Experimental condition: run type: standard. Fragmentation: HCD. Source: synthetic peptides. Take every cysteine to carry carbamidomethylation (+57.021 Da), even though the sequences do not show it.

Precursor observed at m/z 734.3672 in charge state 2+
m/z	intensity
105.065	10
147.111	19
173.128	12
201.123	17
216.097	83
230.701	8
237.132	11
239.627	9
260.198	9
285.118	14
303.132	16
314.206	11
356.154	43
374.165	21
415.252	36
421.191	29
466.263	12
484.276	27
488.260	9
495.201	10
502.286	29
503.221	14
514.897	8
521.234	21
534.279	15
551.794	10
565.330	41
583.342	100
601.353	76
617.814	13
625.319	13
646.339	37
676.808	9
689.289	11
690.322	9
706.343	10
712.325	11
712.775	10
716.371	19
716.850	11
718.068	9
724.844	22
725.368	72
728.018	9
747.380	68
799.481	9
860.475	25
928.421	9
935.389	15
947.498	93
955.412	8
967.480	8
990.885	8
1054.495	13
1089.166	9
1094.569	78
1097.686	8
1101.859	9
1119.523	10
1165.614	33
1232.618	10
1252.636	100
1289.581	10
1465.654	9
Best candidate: SQSAFSITGEEALK
Estimated confidence: 99%
PTMs: none
Monoisotopic mass: 1466.7253 Da
Explained intensity: 53%
Measured neutral mass: 1466.720 Da
Order not shown by the fragments: S1-Q2, G9-A12
Identified fragments: {"y12": 1252.636, "y9": 947.498, "b2": 216.097, "y10": 1094.569, "prec-H2O^2": 725.368, "y7": 747.380, "b4-H2O": 356.154, "y6": 646.339, "y11": 1165.614, "y8": 860.475, "b5": 521.234, "b4": 374.165, "y1": 147.111, "int SI": 201.123, "b3": 303.132, "b5-H2O": 503.221, "b3-H2O": 285.118, "y12-H2O^2": 617.814, "int SI-CO": 173.128, "y3-NH3": 314.206, "y2": 260.198}